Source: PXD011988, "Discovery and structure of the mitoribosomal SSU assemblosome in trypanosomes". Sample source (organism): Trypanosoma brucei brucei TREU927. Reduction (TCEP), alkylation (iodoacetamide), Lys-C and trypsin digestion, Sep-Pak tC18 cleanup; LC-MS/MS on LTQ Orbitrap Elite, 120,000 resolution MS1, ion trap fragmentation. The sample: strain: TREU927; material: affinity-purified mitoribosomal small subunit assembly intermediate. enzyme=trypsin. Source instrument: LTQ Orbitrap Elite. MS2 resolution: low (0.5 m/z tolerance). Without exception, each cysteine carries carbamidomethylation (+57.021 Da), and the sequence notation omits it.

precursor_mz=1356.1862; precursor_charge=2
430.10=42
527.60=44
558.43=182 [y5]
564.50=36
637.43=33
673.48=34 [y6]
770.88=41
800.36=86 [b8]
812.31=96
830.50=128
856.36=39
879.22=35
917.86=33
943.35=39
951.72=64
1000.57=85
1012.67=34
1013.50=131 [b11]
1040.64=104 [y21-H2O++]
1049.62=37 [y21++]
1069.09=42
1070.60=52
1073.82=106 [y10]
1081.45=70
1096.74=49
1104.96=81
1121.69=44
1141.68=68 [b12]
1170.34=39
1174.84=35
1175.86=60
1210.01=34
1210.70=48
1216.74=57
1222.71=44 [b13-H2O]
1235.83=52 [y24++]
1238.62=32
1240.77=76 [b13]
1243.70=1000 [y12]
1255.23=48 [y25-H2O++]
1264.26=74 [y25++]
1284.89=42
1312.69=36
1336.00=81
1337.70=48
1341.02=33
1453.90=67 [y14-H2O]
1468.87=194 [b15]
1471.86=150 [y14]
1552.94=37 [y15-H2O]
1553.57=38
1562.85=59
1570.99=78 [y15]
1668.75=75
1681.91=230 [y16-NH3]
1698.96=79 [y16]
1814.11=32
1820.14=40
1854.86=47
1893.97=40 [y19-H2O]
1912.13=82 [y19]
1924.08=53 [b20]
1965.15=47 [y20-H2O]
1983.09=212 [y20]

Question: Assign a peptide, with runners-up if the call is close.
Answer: {"LAGMLQDAGGVQVLDGLGEVDDKGEPK": "99%"}

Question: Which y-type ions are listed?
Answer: y5, y6, y10, y12, y14, y15, y16, y19, y20, y21, y24 and y25.

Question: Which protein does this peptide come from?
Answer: Enoyl-CoA hydratase/isomerase domain-containing protein (Tb11.01.1910, Q383R4), residues 955 to 981.

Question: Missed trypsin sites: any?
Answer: 1 found, after K23.

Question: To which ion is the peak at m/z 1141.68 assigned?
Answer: At m/z 1141.68: b12, corresponding to the first 12 residues (LAGMLQDAGGVQ), charge 1+.